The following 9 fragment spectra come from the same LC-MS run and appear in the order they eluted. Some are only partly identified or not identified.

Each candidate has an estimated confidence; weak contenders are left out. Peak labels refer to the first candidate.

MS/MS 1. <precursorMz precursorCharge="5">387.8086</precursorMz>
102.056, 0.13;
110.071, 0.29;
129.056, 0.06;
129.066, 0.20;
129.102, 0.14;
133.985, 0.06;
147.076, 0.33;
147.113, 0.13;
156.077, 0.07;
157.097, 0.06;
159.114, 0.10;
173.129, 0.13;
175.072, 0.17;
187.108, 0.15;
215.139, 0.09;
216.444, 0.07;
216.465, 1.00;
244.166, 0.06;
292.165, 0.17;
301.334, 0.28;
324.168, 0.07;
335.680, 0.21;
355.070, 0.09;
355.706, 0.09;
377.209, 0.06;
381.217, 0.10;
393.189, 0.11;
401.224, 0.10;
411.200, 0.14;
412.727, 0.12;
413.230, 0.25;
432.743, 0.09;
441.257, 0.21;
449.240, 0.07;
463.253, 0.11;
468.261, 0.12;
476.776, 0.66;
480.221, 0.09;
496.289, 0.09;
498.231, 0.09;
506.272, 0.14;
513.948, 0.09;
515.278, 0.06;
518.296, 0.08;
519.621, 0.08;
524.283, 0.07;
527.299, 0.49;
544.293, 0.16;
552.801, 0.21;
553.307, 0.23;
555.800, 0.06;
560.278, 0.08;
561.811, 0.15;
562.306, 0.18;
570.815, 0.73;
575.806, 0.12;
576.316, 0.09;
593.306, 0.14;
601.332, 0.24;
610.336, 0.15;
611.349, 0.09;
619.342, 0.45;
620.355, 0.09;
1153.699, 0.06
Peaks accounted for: 110.07 imm H, 129.10 y1-H2O, 147.08 a2, 147.11 y1, 159.11 internal SV-CO, 175.07 b2, 187.11 internal SV, 244.17 y2, 324.17 internal SVH, 411.20 internal SSVH, 413.23 y11^3+, 432.74 y7-NH3^2+, 441.26 y7^2+, 468.26 y8-NH3^2+, 476.78 y8^2+, 480.22 b5-H2O, 498.23 b5, 518.30 y9-H2O^2+, 527.30 y9^2+, 561.81 y10-H2O^2+, 562.31 y10-NH3^2+, 570.82 y10^2+, 610.34 y11-H2O^2+, 619.34 y11^2+
Peptide call: SSSVHSIPSTANRPNRPK
Confidence in the match: 0.99
Error: -0.8 ppm
Share of listed intensity explained: 49%
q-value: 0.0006
Species: Mus musculus

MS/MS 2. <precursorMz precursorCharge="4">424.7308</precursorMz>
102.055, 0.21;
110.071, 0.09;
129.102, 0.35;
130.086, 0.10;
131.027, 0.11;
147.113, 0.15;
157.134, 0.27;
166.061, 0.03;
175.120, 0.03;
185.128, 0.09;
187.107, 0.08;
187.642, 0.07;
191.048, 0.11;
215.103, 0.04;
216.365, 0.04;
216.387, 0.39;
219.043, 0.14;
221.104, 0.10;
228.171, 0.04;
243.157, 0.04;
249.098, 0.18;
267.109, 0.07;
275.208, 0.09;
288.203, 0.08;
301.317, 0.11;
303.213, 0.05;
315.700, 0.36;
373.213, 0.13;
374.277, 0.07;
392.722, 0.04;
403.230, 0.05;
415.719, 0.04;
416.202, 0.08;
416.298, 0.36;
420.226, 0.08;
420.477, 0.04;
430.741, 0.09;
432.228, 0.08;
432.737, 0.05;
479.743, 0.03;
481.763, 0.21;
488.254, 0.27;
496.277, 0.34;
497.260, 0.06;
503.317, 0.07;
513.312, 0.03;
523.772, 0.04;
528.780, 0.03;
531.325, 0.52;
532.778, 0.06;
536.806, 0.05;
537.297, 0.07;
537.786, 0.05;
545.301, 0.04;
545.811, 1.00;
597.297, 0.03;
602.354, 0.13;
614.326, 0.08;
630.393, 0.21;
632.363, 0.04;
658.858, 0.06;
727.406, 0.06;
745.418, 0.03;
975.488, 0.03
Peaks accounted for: 102.06 a1, 110.07 imm H, 129.10 y1-H2O, 130.09 y1-NH3, 147.11 y1, 187.64 y3^2+, 243.16 y4-H2O^2+, 249.10 b2-H2O, 267.11 b2, 275.21 y2, 374.28 y3, 420.23 precursor-H2O^4+, 420.48 precursor-NH3^4+, 430.74 b7-H2O^2+, 488.25 b8-H2O^2+, 497.26 b8^2+, 503.32 y4, 523.77 b9-H2O^2+, 532.78 b9^2+, 597.30 b10^2+, 632.36 y5, 658.86 y11^2+
Peptide call: EHLTRLQDAEEVKK
Confidence in the match: 0.99
Error: -0.6 ppm
Share of listed intensity explained: 28%
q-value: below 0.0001
Likely interfering peptide: CDVDIRK (2+, m/z 424.72): 219.04 b2, 303.21 y2, 416.30 y3, 531.33 y4, 630.39 y5, 745.42 y6

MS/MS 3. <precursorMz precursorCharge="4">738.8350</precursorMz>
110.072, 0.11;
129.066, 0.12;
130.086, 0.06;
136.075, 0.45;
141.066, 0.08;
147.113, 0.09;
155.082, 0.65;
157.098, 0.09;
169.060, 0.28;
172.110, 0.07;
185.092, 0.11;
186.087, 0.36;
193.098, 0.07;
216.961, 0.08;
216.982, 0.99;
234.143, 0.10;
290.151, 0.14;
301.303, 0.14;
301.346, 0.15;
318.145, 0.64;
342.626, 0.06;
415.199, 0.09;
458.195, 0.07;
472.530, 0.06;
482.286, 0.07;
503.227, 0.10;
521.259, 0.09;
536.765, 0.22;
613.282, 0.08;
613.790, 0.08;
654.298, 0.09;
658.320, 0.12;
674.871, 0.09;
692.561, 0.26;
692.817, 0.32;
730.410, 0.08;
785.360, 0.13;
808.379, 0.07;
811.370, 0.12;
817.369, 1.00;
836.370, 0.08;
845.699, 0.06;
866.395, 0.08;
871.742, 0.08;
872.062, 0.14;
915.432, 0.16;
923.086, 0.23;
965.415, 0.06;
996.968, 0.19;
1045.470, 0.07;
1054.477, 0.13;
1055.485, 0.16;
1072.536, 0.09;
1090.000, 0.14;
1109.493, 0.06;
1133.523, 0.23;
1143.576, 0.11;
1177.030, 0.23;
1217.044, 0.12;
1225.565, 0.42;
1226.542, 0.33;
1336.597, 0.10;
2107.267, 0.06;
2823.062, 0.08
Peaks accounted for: 110.07 imm H, 130.09 y1-NH3, 136.08 imm Y, 147.11 y1, 155.08 internal PG, 157.10 internal PS-CO, 169.06 b2-NH3, 185.09 internal PS, 186.09 b2, 234.14 y2, 318.15 internal PGY, 415.20 internal PGYP, 503.23 b5, 521.26 y5, 658.32 y6, 811.37 b23^3+, 817.37 y23^3+, 871.74 y24^3+, 915.43 y17^2+, 923.09 y26^3+, 996.97 y18^2+, 1045.47 y19-H2O^2+, 1054.48 y19^2+, 1090.00 y20^2+, 1133.52 y21^2+, 1177.03 y22^2+, 1217.04 y23-NH3^2+, 1225.57 y23^2+
Peptide call: GQPGYPSSADYSQSSRAPSAYHHASESK
Confidence in the match: 0.90
Error: +1.3 ppm
Share of listed intensity explained: 57%
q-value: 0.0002
Species: Mus musculus

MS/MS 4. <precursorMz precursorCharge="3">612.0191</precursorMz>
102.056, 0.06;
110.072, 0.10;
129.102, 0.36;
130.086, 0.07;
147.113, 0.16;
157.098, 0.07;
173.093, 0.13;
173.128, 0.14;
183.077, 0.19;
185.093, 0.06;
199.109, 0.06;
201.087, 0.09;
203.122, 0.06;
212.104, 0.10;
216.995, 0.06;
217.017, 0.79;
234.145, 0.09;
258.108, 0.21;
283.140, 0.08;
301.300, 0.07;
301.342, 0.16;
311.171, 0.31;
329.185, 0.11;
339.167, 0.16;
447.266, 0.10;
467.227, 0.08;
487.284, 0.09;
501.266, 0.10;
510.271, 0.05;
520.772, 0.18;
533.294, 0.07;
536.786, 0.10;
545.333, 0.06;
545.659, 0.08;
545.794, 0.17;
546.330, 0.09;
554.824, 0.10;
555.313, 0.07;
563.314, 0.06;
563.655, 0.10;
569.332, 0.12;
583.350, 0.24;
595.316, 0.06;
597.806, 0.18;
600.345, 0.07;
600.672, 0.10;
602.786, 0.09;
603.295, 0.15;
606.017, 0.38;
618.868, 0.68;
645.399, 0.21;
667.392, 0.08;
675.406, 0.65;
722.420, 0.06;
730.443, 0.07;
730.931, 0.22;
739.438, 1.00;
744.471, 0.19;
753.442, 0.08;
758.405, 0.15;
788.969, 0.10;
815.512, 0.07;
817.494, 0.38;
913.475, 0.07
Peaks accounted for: 102.06 a1, 110.07 imm H, 129.10 y1-H2O, 130.09 y1-NH3, 147.11 y1, 157.10 internal GV, 173.09 a2, 183.08 b2-H2O, 201.09 b2, 234.15 y2, 258.11 b3, 339.17 b4-H2O, 447.27 y4, 467.23 b5-H2O, 501.27 b10-H2O^2+, 510.27 b10^2+, 536.79 b11-H2O^2+, 545.79 b11^2+, 546.33 y5, 583.35 y11^2+, 595.32 b12^2+, 606.02 precursor-H2O^3+, 618.87 y12^2+, 645.40 y6, 675.41 y13^2+, 730.44 y14-H2O^2+, 730.93 y14-NH3^2+, 739.44 y14^2+, 744.47 y7, 788.97 y15^2+, 815.51 y8, 817.49 y16^2+
Peptide call: EAGVQIAGRHAVVVGRSK
Confidence in the match: 0.99
Error: +1.2 ppm
Share of listed intensity explained: 63%
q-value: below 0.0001
Species: Mus musculus

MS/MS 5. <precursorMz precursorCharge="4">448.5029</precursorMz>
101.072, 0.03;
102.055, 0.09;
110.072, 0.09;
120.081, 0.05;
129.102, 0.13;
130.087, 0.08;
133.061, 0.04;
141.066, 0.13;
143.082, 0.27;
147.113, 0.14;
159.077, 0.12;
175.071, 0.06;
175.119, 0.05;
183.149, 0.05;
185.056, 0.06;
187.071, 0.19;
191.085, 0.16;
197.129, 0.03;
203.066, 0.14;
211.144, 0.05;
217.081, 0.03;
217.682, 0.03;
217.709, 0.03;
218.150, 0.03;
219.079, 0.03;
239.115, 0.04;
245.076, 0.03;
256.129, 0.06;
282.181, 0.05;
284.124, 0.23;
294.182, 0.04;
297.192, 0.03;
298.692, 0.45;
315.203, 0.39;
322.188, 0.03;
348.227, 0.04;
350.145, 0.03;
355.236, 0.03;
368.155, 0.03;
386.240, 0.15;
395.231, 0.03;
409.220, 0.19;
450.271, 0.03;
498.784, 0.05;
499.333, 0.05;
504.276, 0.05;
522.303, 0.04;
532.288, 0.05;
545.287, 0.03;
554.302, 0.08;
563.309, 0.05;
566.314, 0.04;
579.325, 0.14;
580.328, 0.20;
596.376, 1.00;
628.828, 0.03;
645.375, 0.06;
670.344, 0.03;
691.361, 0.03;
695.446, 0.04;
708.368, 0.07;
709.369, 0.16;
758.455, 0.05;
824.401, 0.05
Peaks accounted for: 101.07 a1, 102.06 imm E, 110.07 imm H, 129.10 y1-H2O, 130.09 y1-NH3, 147.11 y1, 218.15 y2, 355.24 b3, 504.28 y10-NH3^2+, 580.33 y5-H2O
Peptide call: QLIVPSEQGGALSRHAK
Confidence in the match: 0.60
Alternatives: anything else [0.40]
Likely interfering peptide: ADEGISFR (2+, m/z 447.72): 175.12 y1, 187.07 b2, 322.19 y2, 409.22 y3, 522.30 y4, 579.33 y5, 708.37 y6

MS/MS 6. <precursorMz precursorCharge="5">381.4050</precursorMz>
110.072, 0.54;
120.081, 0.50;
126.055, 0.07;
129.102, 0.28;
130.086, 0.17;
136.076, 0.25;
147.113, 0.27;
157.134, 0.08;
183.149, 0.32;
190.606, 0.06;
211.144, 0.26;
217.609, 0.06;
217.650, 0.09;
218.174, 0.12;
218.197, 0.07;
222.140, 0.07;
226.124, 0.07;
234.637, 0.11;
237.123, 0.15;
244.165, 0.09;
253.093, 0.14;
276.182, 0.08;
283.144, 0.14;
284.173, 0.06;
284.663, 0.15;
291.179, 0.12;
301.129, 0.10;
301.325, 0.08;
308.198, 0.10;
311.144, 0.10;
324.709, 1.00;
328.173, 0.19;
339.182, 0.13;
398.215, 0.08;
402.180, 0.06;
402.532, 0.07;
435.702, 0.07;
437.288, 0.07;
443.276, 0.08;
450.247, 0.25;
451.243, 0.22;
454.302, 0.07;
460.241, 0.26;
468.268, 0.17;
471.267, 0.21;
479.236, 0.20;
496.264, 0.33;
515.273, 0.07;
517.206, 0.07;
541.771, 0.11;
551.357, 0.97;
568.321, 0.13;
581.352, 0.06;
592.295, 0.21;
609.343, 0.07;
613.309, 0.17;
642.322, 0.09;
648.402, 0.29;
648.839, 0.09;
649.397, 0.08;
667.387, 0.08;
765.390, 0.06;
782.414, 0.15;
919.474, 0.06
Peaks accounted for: 110.07 imm H, 129.10 a2, 130.09 y1-NH3, 147.11 y1, 284.66 b6^2+, 443.28 a5, 471.27 b5, 496.26 y9^2+, 568.32 b6, 642.32 y6
Peptide call: GVRASPLQCVHIAEGHTK
Confidence in the match: 0.90
Error: -0.4 ppm
Share of listed intensity explained: 21%
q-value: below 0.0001
Species: Mus musculus
Likely interfering peptide: GNRPAILTYHDVGLNHK (5+, m/z 381.81): 284.17 y2, 328.17 b3, 398.22 y3, 609.34 b6, 667.39 y6, 782.41 y7, 919.47 y8

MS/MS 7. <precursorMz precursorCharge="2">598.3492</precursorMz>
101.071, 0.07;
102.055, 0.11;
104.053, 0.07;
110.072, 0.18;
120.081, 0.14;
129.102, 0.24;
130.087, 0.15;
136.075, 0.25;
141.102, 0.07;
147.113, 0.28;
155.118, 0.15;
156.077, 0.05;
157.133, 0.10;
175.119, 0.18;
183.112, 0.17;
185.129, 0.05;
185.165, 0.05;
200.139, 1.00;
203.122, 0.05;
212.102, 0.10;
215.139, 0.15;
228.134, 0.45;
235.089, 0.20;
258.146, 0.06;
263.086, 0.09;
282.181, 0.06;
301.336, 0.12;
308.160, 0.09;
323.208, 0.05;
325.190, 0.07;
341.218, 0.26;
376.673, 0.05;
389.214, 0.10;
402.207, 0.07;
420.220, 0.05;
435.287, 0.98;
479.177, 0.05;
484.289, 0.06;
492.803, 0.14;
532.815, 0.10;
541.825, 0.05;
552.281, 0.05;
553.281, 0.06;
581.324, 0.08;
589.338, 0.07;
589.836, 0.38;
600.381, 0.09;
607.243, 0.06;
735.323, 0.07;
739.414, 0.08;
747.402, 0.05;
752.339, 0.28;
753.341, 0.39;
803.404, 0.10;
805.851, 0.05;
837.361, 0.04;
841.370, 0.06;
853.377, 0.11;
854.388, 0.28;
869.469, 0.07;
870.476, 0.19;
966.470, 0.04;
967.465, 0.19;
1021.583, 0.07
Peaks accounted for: 101.07 imm Q, 175.12 y1, 212.10 b2, 435.29 y7^2+, 484.29 y8-NH3^2+, 492.80 y8^2+, 532.82 y9-NH3^2+, 589.34 precursor-H2O^2+, 589.84 precursor-NH3^2+, 600.38 y5, 1021.58 b9
Peptide call: NPDLRIAQLR
Confidence in the match: 0.85
Alternatives: anything else [0.15]
Error: +0.5 ppm
Share of listed intensity explained: 23%
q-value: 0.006
Species: Mus musculus

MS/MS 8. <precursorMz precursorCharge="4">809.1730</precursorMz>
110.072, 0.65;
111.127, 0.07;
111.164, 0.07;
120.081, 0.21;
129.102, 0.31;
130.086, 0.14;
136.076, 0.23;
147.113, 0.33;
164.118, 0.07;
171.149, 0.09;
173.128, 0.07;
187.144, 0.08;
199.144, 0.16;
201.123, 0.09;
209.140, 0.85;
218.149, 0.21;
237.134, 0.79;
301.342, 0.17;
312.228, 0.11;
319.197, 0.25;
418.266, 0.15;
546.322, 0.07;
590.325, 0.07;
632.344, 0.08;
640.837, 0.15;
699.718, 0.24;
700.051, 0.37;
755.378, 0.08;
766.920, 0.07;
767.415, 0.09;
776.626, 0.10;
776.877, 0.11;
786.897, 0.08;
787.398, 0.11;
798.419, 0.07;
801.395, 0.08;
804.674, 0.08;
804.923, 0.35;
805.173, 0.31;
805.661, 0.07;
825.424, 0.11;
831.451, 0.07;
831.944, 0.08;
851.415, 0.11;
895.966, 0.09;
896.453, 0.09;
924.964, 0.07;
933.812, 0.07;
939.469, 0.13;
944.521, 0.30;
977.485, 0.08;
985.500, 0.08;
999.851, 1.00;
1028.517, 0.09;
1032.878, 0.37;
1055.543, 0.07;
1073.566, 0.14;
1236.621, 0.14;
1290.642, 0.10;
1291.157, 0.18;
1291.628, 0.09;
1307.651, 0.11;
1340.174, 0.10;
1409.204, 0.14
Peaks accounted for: 110.07 imm H, 120.08 imm F, 129.10 y1-H2O, 130.09 y1-NH3, 136.08 imm Y, 147.11 y1, 201.12 y2-NH3, 209.14 a2, 218.15 y2, 237.13 b2, 319.20 y3, 418.27 y4, 590.33 b11^2+, 632.34 b12-NH3^2+, 766.92 y14^2+, 767.42 y14^2+ M+1, 786.90 b14^2+, 787.40 b14^2+ M+1, 804.67 precursor-H2O^4+, 804.92 precursor-NH3^4+, 805.17 precursor-NH3^4+ M+1, 825.42 b22^3+, 831.45 y15^2+, 851.42 b15^2+, 895.97 y16^2+, 924.96 b16^2+, 939.47 b25^3+, 977.49 y17^2+, 999.85 y27^3+, 1032.88 y28^3+
Peptide call: HVTLVRESGSLTYEEFLGRVAELNDVTAK
Confidence in the match: 0.90
Error: -3.1 ppm
Share of listed intensity explained: 65%
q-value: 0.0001
Species: Mus musculus

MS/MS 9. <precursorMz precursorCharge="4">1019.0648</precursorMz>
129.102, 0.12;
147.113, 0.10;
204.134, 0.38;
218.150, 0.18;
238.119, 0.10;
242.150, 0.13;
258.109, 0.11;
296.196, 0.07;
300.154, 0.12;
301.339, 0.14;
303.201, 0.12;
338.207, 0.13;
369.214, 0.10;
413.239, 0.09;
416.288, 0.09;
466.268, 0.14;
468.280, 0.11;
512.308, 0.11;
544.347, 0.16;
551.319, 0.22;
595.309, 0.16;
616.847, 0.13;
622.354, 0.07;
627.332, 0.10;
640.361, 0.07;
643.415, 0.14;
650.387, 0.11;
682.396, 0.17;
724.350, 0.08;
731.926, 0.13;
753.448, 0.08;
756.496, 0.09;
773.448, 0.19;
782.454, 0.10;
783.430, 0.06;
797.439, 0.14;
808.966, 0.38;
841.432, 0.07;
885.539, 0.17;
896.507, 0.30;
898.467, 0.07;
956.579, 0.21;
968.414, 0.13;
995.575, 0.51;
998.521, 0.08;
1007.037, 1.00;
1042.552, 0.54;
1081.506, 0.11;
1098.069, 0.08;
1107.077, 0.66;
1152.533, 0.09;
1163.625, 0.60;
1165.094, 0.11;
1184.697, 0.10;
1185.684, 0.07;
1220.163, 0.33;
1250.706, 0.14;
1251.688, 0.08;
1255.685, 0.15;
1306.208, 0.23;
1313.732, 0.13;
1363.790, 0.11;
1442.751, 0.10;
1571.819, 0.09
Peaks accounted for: 129.10 y1-H2O, 147.11 y1, 218.15 y2, 242.15 internal QL, 258.11 internal EQ, 296.20 internal VVP, 300.15 b3, 369.21 internal PSAL, 413.24 b4, 468.28 internal PSALV, 512.31 b5, 627.33 b6, 797.44 b8, 896.51 b9, 995.58 b10, 998.52 y17-NH3^2+, 1007.04 y17^2+, 1042.55 y18^2+, 1098.07 y19-H2O^2+, 1107.08 y19^2+, 1163.63 y20^2+, 1220.16 y21^2+, 1250.71 b13, 1255.69 y22^2+, 1306.21 y23^2+, 1363.79 b14
Peptide call: LGELVDGLVVPSALVTAILEAPVTEPRFLEQLQELDAK
Confidence in the match: 0.90
Error: -1.1 ppm
Share of listed intensity explained: 56%
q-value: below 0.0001
Species: Mus musculus

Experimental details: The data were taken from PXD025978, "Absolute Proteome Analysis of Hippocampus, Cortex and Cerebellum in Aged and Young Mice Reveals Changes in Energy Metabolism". Sampled organism(s): Mus musculus. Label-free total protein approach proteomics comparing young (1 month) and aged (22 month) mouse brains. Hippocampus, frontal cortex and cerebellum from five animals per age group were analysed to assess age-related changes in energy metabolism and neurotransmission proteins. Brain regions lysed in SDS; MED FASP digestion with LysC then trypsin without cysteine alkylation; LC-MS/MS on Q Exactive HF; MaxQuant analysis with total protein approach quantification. Sample conditions: strain: C57BL/10J; extract: SDS lysate, MED FASP LysC and trypsin digest. Proteins were cut into peptides with trypsin. Which instrument and fragmentation? Q Exactive HF and HCD.